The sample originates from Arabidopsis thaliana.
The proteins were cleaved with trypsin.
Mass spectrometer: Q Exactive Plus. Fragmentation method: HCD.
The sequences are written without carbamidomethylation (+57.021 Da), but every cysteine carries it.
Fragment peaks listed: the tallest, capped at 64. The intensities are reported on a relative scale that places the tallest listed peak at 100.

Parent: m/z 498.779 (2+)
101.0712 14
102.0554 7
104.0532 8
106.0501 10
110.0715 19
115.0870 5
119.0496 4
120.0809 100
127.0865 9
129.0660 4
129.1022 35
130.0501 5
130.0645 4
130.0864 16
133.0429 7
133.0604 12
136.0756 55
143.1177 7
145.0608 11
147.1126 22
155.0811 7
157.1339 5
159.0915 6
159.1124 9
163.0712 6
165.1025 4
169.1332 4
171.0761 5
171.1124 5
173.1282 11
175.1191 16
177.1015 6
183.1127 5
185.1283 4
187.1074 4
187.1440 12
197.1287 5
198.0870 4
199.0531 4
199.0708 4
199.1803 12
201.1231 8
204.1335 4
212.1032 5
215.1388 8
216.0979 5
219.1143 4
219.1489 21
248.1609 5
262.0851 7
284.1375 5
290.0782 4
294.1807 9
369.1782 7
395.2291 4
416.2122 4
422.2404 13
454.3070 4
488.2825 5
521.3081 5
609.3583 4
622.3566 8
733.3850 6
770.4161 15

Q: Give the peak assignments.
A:
  120.0809 imm. F
  129.1022 y1-H2O
  147.1126 y1
  219.1489 a2
  130.0864 y1-NH3
  101.0712 imm. Q
  422.2404 y4
  294.1807 y2
  622.3566 y6
  733.3850 y7-NH3
  521.3081 y5

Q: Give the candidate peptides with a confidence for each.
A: VFQTVGAFK
Certainty: 0.99

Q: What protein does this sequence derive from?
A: Large ribosomal subunit protein bL9c (RPL9, P25864), residues 120 to 128 (not unique: other genes encoding it, 2).

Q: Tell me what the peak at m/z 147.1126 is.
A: m/z: 147.1126 | Ion: y1 | Description: the last residue (K), charge 1+

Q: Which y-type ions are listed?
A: y1, y2, y4, y5 and y6.

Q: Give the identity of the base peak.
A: Ion imm. F is the peak at m/z 120.0809: the immonium ion of phenylalanine.